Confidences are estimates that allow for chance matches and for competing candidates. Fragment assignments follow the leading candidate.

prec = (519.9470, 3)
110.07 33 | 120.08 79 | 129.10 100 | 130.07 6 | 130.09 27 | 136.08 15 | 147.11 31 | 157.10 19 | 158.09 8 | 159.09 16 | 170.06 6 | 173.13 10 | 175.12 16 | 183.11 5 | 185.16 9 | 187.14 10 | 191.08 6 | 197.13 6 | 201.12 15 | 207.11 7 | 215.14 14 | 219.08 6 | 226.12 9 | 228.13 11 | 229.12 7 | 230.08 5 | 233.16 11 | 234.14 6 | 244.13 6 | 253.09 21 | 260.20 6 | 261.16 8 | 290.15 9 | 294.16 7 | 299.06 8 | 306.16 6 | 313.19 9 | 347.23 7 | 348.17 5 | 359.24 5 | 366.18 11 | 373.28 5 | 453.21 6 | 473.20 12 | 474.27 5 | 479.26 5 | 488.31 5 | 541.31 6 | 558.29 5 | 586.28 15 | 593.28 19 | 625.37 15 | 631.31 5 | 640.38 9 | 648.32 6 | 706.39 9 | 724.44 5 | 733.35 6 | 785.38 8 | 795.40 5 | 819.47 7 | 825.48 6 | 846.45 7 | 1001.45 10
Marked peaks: 147.11 y1; 260.20 y2; 373.28 y3; 187.14 y3²⁺; 488.31 y4; 625.37 y5; 313.19 y5²⁺; 724.44 y6; 825.48 y7; 230.08 b2; 473.20 b4; 586.28 b5; 733.35 b6; 593.28 b10²⁺; 129.10 y1-H2O; 130.09 y1-NH3; 558.29 a5; 366.18 int(HDI); 453.21 int(TVHD); 479.26 int(HDIL); 110.07 immonium H; 120.08 immonium F
Proposed peptide: (cam)-GDKDIFTVHDILK
P(correct): 0.65
Close rivals: none
Neutral mass: 1556.819 Da

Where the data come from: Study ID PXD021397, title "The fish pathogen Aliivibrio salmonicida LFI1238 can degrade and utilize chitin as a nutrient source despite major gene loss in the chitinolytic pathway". Taxonomy: Aliivibrio salmonicida LFI1238. Conditions of this sample: strain: LFI1238; medium: minimal medium with 1% beta-chitin as sole carbon source; time: mid-exponential phase. The sample was digested using trypsin. Instrument and fragmentation method: Q Exactive, HCD.